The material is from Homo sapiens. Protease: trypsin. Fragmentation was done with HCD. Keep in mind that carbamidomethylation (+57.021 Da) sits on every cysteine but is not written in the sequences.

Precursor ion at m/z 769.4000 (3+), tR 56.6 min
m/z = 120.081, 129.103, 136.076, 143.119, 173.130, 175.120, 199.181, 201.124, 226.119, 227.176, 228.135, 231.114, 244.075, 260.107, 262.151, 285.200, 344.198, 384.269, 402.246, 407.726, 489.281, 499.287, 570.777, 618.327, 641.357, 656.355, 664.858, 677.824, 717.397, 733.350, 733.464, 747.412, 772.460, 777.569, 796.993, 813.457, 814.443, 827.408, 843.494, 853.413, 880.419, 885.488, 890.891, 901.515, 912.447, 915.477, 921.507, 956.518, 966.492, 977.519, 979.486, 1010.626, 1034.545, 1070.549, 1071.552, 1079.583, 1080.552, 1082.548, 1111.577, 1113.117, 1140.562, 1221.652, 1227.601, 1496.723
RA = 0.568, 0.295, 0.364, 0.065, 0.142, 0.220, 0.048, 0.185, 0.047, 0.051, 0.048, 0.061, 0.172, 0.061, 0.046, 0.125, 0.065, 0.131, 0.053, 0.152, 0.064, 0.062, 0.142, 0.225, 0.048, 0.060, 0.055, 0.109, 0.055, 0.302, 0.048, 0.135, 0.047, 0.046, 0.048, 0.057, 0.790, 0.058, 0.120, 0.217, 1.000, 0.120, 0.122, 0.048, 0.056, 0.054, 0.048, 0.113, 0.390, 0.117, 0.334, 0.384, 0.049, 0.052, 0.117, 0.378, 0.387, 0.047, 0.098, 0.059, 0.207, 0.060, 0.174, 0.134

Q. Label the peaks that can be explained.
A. 120.081 imm F | 136.076 imm Y | 143.119 a2 | 173.130 int(TV-CO) | 175.120 y1 | 199.181 int(LL-CO) | 201.124 int(TV) | 227.176 int(LL) | 228.135 int(NL) | 262.151 y2 | 489.281 y4 | 618.327 y5 | 733.350 y6 | 853.413 b7 | 880.419 y7 | 966.492 b8 | 979.486 y8 | 1079.583 b9 | 1227.601 y10

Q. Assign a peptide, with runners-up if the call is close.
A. GIDKEFYLLFTVFDENLSR
Reliability: 99%
Other candidates: none

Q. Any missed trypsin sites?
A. 1: after K4.